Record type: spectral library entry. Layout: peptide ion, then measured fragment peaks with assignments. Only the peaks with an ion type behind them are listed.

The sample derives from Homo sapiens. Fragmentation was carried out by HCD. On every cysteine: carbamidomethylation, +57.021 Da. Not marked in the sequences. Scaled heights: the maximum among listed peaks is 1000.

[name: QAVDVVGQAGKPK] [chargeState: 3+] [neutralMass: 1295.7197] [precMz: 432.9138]
mass/charge | height | ion
129.066 | 94 | internal-AG
129.103 | 858 | y1-H2O
147.113 | 141 | y1
172.109 | 82 | a2
182.093 | 164 | b2-H2O
183.077 | 93 | b2-NH3
186.088 | 295 | internal-GQ
186.124 | 264 | internal-GK
187.108 | 423 | internal-VD-CO
200.104 | 88 | b2
215.103 | 388 | internal-VD
226.156 | 281 | y2-H2O
244.166 | 773 | y2
257.127 | 131 | internal-GQA
257.162 | 243 | internal-AGK
281.162 | 98 | b3-H2O
282.144 | 116 | b3-NH3
286.141 | 87 | internal-AVD
306.180 | 205 | y6-NH3(2+)
343.203 | 83 | y7(2+)
385.211 | 99 | internal-AVDV
392.739 | 135 | y8(2+)
396.189 | 1000 | b4-H2O
397.172 | 379 | b4-NH3
414.200 | 225 | b4
429.284 | 438 | y4
495.258 | 928 | b5-H2O
500.322 | 808 | y5
513.269 | 236 | b5
594.326 | 149 | b6-H2O
611.353 | 173 | y6-NH3
628.380 | 81 | y6
651.353 | 91 | b7-H2O
668.375 | 239 | y7-NH3
685.402 | 832 | y7
784.470 | 237 | y8
Probability: 0.99

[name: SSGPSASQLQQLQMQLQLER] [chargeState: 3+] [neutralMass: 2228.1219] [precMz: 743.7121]
mass/charge | height | ion
175.118 | 258 | y1
214.154 | 58 | internal-QL-CO
216.097 | 42 | internal-SQ
242.148 | 168 | internal-QL
257.122 | 54 | internal-QQ
304.159 | 141 | y2
370.207 | 136 | internal-QLQ
417.243 | 257 | y3
469.201 | 167 | b6-H2O
487.214 | 77 | b6
514.269 | 63 | y8-H2O(2+)
545.300 | 344 | y4
584.297 | 46 | internal-PSASQL
658.386 | 505 | y5
684.291 | 43 | b8-H2O
702.302 | 150 | b8
769.412 | 57 | y6-NH3
786.444 | 505 | y6
797.368 | 78 | b9-H2O
815.384 | 76 | b9
917.483 | 1000 | y7
943.438 | 173 | b10
1028.512 | 155 | y8-NH3
1045.535 | 669 | y8
1071.505 | 158 | b11
1158.634 | 194 | y9
Probability: 0.99

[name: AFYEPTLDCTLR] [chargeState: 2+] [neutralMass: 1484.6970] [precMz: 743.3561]
mass/charge | height | ion
120.081 | 432 | imm F
133.042 | 43 | imm C(cam)
136.075 | 746 | imm Y
171.113 | 41 | internal-PT-CO
175.119 | 106 | y1
181.097 | 44 | internal-PT-H2O
191.117 | 328 | a2
199.107 | 42 | internal-PT
219.112 | 407 | b2
265.117 | 124 | internal-YE-CO
283.143 | 39 | internal-FY-CO
288.201 | 24 | y2
293.112 | 243 | internal-YE
311.137 | 54 | internal-FY
382.173 | 183 | b3
488.250 | 228 | y8(2+)
549.278 | 158 | y4
664.306 | 123 | y5
777.385 | 61 | y6
878.439 | 72 | y7
975.490 | 1000 | y8
1086.519 | 50 | y9-H2O
1104.539 | 167 | y9
1267.599 | 78 | y10
Probability: 0.99

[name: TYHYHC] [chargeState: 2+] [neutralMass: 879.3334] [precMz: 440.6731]
mass/charge | height | ion
74.060 | 316 | a1
110.071 | 351 | imm H
133.043 | 130 | imm C(cam)
136.075 | 257 | imm Y
179.048 | 287 | y1
237.123 | 1000 | a2
265.118 | 55 | b2
273.132 | 53 | internal-YH-CO
298.097 | 27 | y2-H2O
301.129 | 227 | internal-YH
308.617 | 297 | y4(2+)
316.106 | 233 | y2
384.166 | 25 | b3-H2O
390.147 | 68 | y5(2+)
402.177 | 86 | b3
438.186 | 42 | internal-HYH
479.169 | 84 | y3
616.226 | 107 | y4
Probability: 0.95

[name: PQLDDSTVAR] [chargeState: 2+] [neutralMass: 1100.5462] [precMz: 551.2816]
mass/charge | height | ion
158.092 | 13 | y1-NH3
175.119 | 112 | y1
198.124 | 183 | a2
201.124 | 13 | internal-TV
226.119 | 642 | b2
246.156 | 52 | y2
339.203 | 82 | b3
345.224 | 43 | y3
437.207 | 13 | b4-NH3
446.271 | 50 | y4
454.229 | 50 | b4
493.750 | 173 | y9-H2O(2+)
533.304 | 292 | y5
542.768 | 215 | prec-NH3(2+)
569.257 | 41 | b5
648.332 | 239 | y6
763.359 | 465 | y7
858.433 | 13 | y8-H2O
859.418 | 12 | y8-NH3
876.443 | 1000 | y8
986.486 | 50 | y9-H2O
987.476 | 190 | y9-NH3
1004.500 | 252 | y9
Probability: 0.99